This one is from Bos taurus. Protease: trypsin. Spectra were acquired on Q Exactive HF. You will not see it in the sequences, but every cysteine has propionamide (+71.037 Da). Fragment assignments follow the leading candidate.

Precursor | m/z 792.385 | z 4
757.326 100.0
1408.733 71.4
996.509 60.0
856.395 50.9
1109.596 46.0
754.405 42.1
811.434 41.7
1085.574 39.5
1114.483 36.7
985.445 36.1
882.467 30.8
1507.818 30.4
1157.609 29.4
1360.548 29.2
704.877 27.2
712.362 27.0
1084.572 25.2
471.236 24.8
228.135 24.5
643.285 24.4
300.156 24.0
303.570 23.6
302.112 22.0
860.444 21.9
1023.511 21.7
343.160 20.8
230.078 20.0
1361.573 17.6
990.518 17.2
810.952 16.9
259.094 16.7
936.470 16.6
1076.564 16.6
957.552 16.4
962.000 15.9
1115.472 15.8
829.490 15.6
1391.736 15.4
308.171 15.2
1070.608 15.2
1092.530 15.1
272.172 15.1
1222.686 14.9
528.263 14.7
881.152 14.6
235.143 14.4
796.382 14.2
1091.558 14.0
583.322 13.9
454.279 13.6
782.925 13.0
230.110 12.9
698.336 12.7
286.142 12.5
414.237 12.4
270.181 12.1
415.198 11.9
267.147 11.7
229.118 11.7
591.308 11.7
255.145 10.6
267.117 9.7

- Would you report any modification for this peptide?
  None.

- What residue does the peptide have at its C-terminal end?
  Lysine (K).

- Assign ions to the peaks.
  {"internal-LN": 228.135, "internal-VE": 229.118, "internal-DN": 230.078, "internal-EE": 259.094, "internal-LVG": 270.181, "internal-VGE": 286.142, "internal-GEI": 300.156, "internal-DW": 302.112, "b3": 308.171, "internal-NVE": 343.160, "internal-DWL": 415.198, "y4": 454.279, "b4": 471.236, "b5": 528.263, "y5": 583.322, "b6": 643.285, "y13 2+": 704.877, "y6": 712.362, "y14 2+": 754.405, "b7": 757.326, "y15 2+": 810.952, "y7": 811.434, "b8": 856.395, "y8": 882.467, "b9": 985.445, "y9": 996.509, "y19 2+": 1091.558, "y10": 1109.596, "b10": 1114.483, "y11": 1222.686, "b12": 1360.548, "y13-NH3": 1391.736, "y13": 1408.733, "y14": 1507.818}

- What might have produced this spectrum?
  HGLYGDNVEEMDWLVGEILNAVEEHGLK, probability 0.99

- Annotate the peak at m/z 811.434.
  The peak at m/z 811.434 belongs to y7, i.e. the last 7 residues (VEEHGLK), charge 1+.

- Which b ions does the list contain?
  b3, b4, b5, b6, b7, b8, b9, b10 and b12.